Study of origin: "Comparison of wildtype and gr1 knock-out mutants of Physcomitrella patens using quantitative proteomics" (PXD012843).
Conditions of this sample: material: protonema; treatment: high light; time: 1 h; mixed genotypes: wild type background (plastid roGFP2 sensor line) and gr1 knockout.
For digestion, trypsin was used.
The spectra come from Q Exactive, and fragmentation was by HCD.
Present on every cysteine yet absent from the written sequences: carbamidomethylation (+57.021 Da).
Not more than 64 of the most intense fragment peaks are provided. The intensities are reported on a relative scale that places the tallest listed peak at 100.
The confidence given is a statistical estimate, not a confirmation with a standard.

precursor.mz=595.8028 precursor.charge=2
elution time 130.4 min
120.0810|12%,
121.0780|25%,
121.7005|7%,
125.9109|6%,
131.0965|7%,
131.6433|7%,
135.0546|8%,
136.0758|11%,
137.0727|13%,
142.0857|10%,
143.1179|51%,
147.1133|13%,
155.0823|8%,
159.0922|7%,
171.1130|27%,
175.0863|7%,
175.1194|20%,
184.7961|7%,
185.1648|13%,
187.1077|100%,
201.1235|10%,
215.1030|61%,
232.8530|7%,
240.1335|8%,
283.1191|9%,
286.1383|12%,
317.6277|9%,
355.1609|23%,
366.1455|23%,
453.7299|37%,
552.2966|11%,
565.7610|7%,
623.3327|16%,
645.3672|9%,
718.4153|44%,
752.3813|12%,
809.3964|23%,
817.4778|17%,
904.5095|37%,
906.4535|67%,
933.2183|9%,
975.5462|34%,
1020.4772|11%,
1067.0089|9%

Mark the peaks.
175.1194 y1; 552.2966 y4; 623.3327 y5; 752.3813 y6; 809.3964 y7; 906.4535 y8; 453.7299 y8^2; 171.1130 b2; 143.1179 a2; 355.1609 int(PGEA); 120.0810 immonium F

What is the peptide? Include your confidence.
* GLNPGEAFMVR, probability 99%

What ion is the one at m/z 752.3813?
The ion y6 accounts for m/z 752.3813: the last 6 residues (EAFMVR), charge 1+.